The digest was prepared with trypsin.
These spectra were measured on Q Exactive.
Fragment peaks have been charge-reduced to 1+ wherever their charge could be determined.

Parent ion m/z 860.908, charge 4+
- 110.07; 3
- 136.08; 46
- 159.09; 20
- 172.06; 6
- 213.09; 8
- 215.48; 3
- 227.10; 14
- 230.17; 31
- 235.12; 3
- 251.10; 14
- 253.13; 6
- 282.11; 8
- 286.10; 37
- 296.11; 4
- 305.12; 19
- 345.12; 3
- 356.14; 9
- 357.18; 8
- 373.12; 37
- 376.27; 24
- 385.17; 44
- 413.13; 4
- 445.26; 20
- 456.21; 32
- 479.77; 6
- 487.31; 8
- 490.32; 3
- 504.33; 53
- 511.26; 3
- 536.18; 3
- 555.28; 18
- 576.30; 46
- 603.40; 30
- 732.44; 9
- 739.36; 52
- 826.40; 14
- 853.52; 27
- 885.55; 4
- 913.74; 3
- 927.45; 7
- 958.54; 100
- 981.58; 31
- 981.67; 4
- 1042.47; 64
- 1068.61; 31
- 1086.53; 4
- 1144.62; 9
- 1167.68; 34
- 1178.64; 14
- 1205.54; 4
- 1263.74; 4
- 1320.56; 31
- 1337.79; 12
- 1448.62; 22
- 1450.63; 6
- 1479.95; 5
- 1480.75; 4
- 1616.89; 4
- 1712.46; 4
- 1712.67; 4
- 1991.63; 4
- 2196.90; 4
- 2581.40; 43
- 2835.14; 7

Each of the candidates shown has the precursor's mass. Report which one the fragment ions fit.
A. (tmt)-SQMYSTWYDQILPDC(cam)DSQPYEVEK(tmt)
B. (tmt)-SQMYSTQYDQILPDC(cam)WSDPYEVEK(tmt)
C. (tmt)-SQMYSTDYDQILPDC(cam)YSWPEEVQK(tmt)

Chosen: C ((tmt)-SQMYSTDYDQILPDC(cam)YSWPEEVQK(tmt)). Matched b and y ions per candidate: 6 for A, 6 for B and 16 for C.

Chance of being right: 99%
Peaks accounted for: y1 (376.27); y2 (504.33); y3 (603.40); y4 (732.44); y6 (958.54); y6^2 (479.77); y7 (1144.62); b2 (445.26); b3 (576.30); b4 (739.36); b5 (826.40); b6 (927.45); b7 (1042.47); b8 (1205.54); b9 (1320.56); b10 (1448.62); y2-NH3 (487.31); internal PD (213.09); internal PE (227.10); internal YS (251.10); internal PEE (356.14); internal DQI (357.18); internal PDC(cam) (373.12); internal PDC(cam)Y (536.18); Y immonium (136.08); W immonium (159.09); intact tag (230.17)